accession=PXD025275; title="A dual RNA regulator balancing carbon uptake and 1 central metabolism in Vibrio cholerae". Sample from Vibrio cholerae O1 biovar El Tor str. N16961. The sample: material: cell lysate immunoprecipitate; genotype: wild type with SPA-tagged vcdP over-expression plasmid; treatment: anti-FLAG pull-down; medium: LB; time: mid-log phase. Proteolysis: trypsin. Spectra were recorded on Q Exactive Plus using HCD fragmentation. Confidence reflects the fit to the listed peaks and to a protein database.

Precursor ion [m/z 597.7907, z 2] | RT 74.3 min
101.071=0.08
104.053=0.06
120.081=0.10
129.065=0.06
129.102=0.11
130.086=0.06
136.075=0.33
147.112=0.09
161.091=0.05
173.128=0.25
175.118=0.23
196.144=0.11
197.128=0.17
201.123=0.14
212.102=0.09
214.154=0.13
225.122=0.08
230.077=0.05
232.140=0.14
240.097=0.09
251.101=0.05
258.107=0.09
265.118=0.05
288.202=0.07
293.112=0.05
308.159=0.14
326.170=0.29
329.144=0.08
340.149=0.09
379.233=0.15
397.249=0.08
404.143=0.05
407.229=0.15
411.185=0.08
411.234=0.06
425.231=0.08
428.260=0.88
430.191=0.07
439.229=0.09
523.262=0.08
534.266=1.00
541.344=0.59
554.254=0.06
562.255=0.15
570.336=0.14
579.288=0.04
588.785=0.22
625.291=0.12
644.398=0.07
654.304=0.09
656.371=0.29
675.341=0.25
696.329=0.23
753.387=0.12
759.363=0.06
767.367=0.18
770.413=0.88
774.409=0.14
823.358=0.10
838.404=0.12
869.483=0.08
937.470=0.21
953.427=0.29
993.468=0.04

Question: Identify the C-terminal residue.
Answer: Arginine, symbol R.

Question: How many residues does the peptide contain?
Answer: 11 residues long.

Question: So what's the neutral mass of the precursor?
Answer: From (m/z − 1.00728) × 2 we get 1193.567 Da.

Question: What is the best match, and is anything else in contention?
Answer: {"QIDAAAADTYR": "near certain"}

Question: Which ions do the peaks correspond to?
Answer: y1 +R 175.12, y3 +TY 439.23, y4 +D 554.25, y5 +A 625.29, y6 +A 696.33, y7 +A 767.37, y8 +A 838.40, y9 +D 953.43, b2-NH3 225.12, b3-NH3 340.15, b4-NH3 411.19, a1 101.07, a2 214.15, precursor-H2O^2 588.79, DAA internal 258.11, DAAA internal 329.14, Imm-Y 136.08

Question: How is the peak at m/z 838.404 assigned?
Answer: m/z: 838.404 | Ion: y8 | Description: the last 8 residues (AAAADTYR), charge 1+

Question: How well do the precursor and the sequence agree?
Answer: Calculated m/z: 597.7911; error: -0.7 ppm.

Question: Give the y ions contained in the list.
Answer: y1, y3, y4, y5, y6, y7, y8 and y9.